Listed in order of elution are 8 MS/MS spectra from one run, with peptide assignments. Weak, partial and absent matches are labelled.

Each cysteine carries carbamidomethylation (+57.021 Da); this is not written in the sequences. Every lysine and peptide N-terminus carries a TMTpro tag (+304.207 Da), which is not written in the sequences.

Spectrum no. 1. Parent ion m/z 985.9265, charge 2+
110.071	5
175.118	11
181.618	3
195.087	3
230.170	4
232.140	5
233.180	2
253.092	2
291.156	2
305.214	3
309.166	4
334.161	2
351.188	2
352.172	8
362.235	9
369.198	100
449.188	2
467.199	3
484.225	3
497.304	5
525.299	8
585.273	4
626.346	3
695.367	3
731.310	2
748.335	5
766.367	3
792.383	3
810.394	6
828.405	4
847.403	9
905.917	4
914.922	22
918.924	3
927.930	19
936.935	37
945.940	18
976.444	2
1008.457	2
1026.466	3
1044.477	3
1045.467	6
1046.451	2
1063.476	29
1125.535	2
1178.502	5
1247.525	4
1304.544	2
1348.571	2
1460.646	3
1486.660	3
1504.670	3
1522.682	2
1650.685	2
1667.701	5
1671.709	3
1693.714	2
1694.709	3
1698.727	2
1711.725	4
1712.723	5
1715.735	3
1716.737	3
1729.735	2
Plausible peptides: {"GYTS[Phospho]DSEVYTDHGR": 0.99}
Mods: phosphorylation on S4
Protein: Golgi-specific brefeldin A-resistance guanine nucleotide exchange factor 1 (GBF1, Q92538)
Location: 1316-1329
Observed mass: 1969.838 Da
Explained peaks: 175.118 (y1), 232.140 (y2), 369.198 (y3), 484.225 (y4), 585.273 (y5), 748.335 (y6), 847.403 (y7), 976.444 (y8), 1063.476 (y9), 1178.502 (y10), 362.235 (b1), 525.299 (b2), 626.346 (b3), 351.188 (y3-H2O), 352.172 (y3-NH3), 467.199 (y4-NH3), 731.310 (y6-NH3), 1045.467 (y9-H2O), 1046.451 (y9-NH3), 1247.525 (y11-H3PO4), 1348.571 (y12-H3PO4), 695.367 (b4-H3PO4), 810.394 (b5-H3PO4), 1026.466 (b7-H3PO4), 1125.535 (b8-H3PO4), 1504.670 (b11-H3PO4), 497.304 (a2), 936.935 (parent-H3PO4(2+)), 195.087 (internal HG), 253.092 (internal DH), 110.071 (immonium H), 305.214 (whole tag)

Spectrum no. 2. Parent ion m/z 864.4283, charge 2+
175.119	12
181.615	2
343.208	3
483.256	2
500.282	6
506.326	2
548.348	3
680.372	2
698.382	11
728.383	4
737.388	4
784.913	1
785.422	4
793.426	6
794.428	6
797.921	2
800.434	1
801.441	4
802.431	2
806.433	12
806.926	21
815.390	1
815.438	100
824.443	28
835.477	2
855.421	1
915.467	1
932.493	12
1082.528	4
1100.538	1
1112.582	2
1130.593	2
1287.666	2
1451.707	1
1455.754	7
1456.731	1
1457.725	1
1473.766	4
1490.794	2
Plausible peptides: {"SRPSMS[Phospho]PTPLDR": 0.35, "SRPS[Phospho]MSPTPLDR": 0.25, "S[Phospho]RPSMSPTPLDR": 0.25}
Protein: Serine/arginine repetitive matrix protein 2 (SRRM2, Q9UQ35)
Location: 2118-2129
Observed mass: 1726.842 Da
Explained peaks under the best match: 175.119 (y1), 500.282 (y4), 698.382 (y6), 548.348 (b2), 483.256 (y4-NH3), 680.372 (y6-H2O), 1082.528 (y10-H3PO4), 932.493 (b6-H3PO4), 1130.593 (b8-H3PO4), 1455.754 (b11-H3PO4), 728.383 (b11-H3PO4(2+)), 815.438 (parent-H3PO4(2+)), 855.421 (parent-H2O(2+))

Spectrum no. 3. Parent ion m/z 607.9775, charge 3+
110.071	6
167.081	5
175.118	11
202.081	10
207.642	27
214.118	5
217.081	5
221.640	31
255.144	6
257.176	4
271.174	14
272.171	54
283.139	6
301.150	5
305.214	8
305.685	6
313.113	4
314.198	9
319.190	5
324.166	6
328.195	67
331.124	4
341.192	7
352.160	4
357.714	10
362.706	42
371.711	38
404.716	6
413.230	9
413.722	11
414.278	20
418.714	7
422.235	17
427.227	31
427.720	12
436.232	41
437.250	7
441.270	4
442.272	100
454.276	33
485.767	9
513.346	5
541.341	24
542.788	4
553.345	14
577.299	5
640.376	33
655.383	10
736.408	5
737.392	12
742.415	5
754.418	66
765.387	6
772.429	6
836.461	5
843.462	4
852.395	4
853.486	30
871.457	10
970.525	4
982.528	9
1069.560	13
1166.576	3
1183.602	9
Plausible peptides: {"HVNSEVNSVLS[Phospho]PR": 0.99}
Mods: phosphorylation on S11
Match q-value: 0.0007
Protein: Pumilio homolog 1 (PUM1, Q14671)
Location: 199-211
Observed mass: 1820.911 Da
Explained peaks: 175.118 (y1), 272.171 (y2), 852.395 (y7), 442.272 (b1), 221.640 (b1(2+)), 541.341 (b2), 271.174 (b2(2+)), 655.383 (b3), 328.195 (b3(2+)), 742.415 (b4), 371.711 (b4(2+)), 871.457 (b5), 436.232 (b5(2+)), 970.525 (b6), 485.767 (b6(2+)), 542.788 (b7(2+)), 255.144 (y2-NH3), 341.192 (y3-H3PO4), 454.276 (y4-H3PO4), 553.345 (y5-H3PO4), 640.376 (y6-H3PO4), 754.418 (y7-H3PO4), 853.486 (y8-H3PO4), 982.528 (y9-H3PO4), 1069.560 (y10-H3PO4), 1183.602 (y11-H3PO4), 319.190 (b3-H2O(2+)), 362.706 (b4-H2O(2+)), 427.227 (b5-H2O(2+)), 427.720 (b5-NH3(2+)), 577.299 (b8-H2O(2+)), 414.278 (a1), 513.346 (a2), 843.462 (a5), 202.081 (internal NS), 214.118 (internal VN), 217.081 (internal SE), 283.139 (internal VNS-H2O), 301.150 (internal VNS), 313.113 (internal NSE-H2O), 331.124 (internal NSE), 110.071 (immonium H), 305.214 (whole tag)

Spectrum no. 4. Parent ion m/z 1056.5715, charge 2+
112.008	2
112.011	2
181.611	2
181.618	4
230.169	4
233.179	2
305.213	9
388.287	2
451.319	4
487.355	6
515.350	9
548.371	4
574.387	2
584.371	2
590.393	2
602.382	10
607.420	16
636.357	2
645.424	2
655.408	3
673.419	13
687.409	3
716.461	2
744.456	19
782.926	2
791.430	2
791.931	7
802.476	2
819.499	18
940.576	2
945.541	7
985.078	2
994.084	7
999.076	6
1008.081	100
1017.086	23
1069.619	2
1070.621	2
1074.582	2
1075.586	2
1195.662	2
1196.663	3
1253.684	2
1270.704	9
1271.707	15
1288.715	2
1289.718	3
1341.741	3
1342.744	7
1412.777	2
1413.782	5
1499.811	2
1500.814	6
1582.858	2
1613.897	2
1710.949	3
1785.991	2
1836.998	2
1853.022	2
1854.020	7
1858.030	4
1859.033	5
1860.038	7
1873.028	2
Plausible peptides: {"PLSAAPVEGS[Phospho]PDRK": 0.99}
Mods: phosphorylation on S10
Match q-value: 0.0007
Protein: Rab11 family-interacting protein 5 (RAB11FIP5, Q9BXF6)
Location: 529-542
Observed mass: 2111.128 Da
Explained peaks: 451.319 (y1), 607.420 (y2), 819.499 (y4), 515.350 (b2), 602.382 (b3), 673.419 (b4), 744.456 (b5), 940.576 (b7), 1069.619 (b8), 590.393 (y2-NH3), 802.476 (y4-NH3), 945.541 (y6-H3PO4), 1074.582 (y7-H3PO4), 1270.704 (y9-H3PO4), 1341.741 (y10-H3PO4), 1412.777 (y11-H3PO4), 1499.811 (y12-H3PO4), 584.371 (b3-H2O), 655.408 (b4-H2O), 1195.662 (b10-H3PO4), 487.355 (a2), 574.387 (a3), 645.424 (a4), 716.461 (a5), 305.213 (whole tag), 1070.621 (b8 isotope), 1075.586 (y7-H3PO4 isotope)

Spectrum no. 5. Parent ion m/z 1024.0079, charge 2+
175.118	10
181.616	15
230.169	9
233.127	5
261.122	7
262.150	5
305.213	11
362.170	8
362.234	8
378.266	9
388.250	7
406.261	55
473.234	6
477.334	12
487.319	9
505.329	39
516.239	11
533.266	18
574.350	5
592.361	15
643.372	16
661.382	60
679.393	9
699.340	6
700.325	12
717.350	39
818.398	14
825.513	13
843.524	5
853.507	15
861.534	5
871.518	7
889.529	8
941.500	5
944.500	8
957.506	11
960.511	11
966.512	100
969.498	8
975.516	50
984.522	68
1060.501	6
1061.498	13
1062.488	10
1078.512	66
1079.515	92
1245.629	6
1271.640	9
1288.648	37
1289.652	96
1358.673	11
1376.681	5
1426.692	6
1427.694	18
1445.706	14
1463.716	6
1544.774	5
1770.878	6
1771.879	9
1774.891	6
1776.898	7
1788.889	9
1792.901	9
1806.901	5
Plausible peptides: {"TVSS[Phospho]PIPYTPSPSSSR": 0.99}
Mods: phosphorylation on S4
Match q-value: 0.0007
Protein: Coiled-coil domain-containing protein 6 (CCDC6, Q16204)
Location: 349-364
Observed mass: 2046.001 Da
Explained peaks: 175.118 (y1), 262.150 (y2), 533.266 (y5), 717.350 (y7), 818.398 (y8), 1078.512 (y10), 1288.648 (y12), 406.261 (b1), 505.329 (b2), 592.361 (b3), 969.498 (b6), 516.239 (y5-NH3), 699.340 (y7-H2O), 700.325 (y7-NH3), 1060.501 (y10-H2O), 487.319 (b2-H2O), 574.350 (b3-H2O), 661.382 (b4-H3PO4), 871.518 (b6-H3PO4), 378.266 (a1), 477.334 (a2), 941.500 (a6), 233.127 (internal PY-CO), 261.122 (internal PY), 362.170 (internal PYT), 305.213 (whole tag)

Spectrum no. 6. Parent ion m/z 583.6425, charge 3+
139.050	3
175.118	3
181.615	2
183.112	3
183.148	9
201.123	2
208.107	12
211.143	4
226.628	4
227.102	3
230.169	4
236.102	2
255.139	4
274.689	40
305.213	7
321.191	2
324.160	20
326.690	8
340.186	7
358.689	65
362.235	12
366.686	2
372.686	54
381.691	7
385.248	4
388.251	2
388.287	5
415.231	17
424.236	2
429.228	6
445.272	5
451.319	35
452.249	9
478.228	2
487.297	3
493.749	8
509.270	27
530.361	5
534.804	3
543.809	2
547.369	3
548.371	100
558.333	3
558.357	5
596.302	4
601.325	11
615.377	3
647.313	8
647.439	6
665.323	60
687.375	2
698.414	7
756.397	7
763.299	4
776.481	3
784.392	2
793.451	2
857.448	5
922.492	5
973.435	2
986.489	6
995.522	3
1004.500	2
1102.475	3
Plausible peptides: {"M[Oxidation]GSS[Phospho]PLEVPK": 0.98}
Mods: oxidation on M1 and phosphorylation on S4
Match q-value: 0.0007
Protein: Phosphatidylinositol-3,5-bisphosphate 3-phosphatase MTMR14 (MTMR14, Q8NCE2)
Location: 527-536
Observed mass: 1747.906 Da
Explained peaks: 451.319 (y1), 548.371 (y2), 274.689 (y2(2+)), 647.439 (y3), 776.481 (y4), 452.249 (b1), 509.270 (b2), 596.302 (b3), 763.299 (b4), 973.435 (b6), 1102.475 (b7), 530.361 (y2-H2O), 445.272 (b2-CH4SO), 665.323 (b4-H3PO4), 1004.500 (b7-H3PO4), 183.148 (internal PL-CO), 211.143 (internal PL), 340.186 (internal PLE), 305.213 (whole tag)

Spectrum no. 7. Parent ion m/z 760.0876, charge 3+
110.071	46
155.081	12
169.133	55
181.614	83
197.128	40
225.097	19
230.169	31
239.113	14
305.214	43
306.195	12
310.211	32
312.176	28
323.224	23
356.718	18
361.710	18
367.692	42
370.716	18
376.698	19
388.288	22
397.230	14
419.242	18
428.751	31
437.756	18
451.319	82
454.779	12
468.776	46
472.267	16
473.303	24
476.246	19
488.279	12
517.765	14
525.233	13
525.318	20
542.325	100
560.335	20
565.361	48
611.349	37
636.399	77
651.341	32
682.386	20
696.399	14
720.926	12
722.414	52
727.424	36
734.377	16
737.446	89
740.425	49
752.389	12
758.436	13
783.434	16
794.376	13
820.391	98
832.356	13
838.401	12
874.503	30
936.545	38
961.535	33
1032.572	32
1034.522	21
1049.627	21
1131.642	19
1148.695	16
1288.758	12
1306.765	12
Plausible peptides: {"PAS[Phospho]PTPVIVASHTANK": 0.90, "PASPT[Phospho]PVIVASHTANK": 0.05}
Mods: phosphorylation on S3
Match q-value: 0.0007
Protein: Coatomer subunit beta' (COPB2, P35606)
Location: 857-872
Observed mass: 2277.241 Da
Explained peaks under the best match: 451.319 (y1), 565.361 (y2), 636.399 (y3), 737.446 (y4), 874.503 (y5), 437.756 (y5(2+)), 961.535 (y6), 1032.572 (y7), 1131.642 (y8), 720.926 (y11(2+)), 473.303 (b2), 838.401 (b5), 1034.522 (b7), 428.751 (y5-H2O(2+)), 472.267 (y6-H2O(2+)), 542.325 (b3-H3PO4), 740.425 (b5-H3PO4), 820.391 (b5-H2O), 936.545 (b7-H3PO4), 1049.627 (b8-H3PO4), 1148.695 (b9-H3PO4), 1306.765 (b11-H3PO4), 722.414 (b12-H3PO4(2+)), 727.424 (parent-H3PO4(3+)), 169.133 (internal PV-CO), 197.128 (internal PV), 225.097 (internal SH), 239.113 (internal HT), 310.211 (internal PVI), 110.071 (immonium H), 305.214 (whole tag)

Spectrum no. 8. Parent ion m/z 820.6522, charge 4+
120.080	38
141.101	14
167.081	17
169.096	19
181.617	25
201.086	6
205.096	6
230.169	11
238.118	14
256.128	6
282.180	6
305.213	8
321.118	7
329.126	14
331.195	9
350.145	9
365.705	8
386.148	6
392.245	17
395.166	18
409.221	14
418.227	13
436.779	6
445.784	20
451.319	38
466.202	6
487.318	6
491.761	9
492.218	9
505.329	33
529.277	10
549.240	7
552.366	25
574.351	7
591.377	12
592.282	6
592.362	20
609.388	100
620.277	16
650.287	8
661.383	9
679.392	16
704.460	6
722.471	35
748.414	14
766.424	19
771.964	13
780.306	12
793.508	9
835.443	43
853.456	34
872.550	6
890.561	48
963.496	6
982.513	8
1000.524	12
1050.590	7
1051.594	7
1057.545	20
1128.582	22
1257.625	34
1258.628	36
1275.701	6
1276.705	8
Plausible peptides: {"SISSSSFGAEPS[Phospho]APGGGGSPGACPALGTK": 0.75, "SISSSSFGAEPSAPGGGGS[Phospho]PGACPALGTK": 0.25}
Protein: Reticulon-3 (RTN3, O95197)
Location: 12-40
Observed mass: 3278.580 Da
Explained peaks under the best match: 451.319 (y1), 552.366 (y2), 609.388 (y3), 722.471 (y4), 793.508 (y5), 890.561 (y6), 445.784 (y6(2+)), 1050.590 (y7), 1275.701 (y10), 392.245 (b1), 505.329 (b2), 592.362 (b3), 679.392 (b4), 766.424 (b5), 853.456 (b6), 1000.524 (b7), 1057.545 (b8), 1128.582 (b9), 1257.625 (b10), 591.377 (y3-H2O), 704.460 (y4-H2O), 872.550 (y6-H2O), 436.779 (y6-H2O(2+)), 487.318 (b2-H2O), 574.351 (b3-H2O), 661.383 (b4-H2O), 748.414 (b5-H2O), 835.443 (b6-H2O), 982.513 (b7-H2O), 141.101 (internal AP-CO), 169.096 (internal AP), 201.086 (internal AE), 205.096 (internal FG), 282.180 (internal PAL), 329.126 (internal ACP), 386.148 (internal PGAC), 120.080 (immonium F), 305.213 (whole tag), 1051.594 (y7 isotope), 1258.628 (b10 isotope), 1276.705 (y10 isotope)

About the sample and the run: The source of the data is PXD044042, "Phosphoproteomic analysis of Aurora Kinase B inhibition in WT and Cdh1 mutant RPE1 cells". The material is from Homo sapiens. The study asks how inhibition of Aurora kinase B with barasertib changes protein phosphorylation in wild-type and Cdh1 mutant RPE1 cells. Conditions were multiplexed with TMT16 labelling, and phosphopeptides were enriched and analysed; both runs hold the pooled labelled mix. Sample conditions: strain: RPE1; material: cells; tmt mix: wild type and Cdh1 mutant, barasertib and untreated. Cleavage enzyme: trypsin. Instrument: Orbitrap Eclipse; fragmentation: HCD.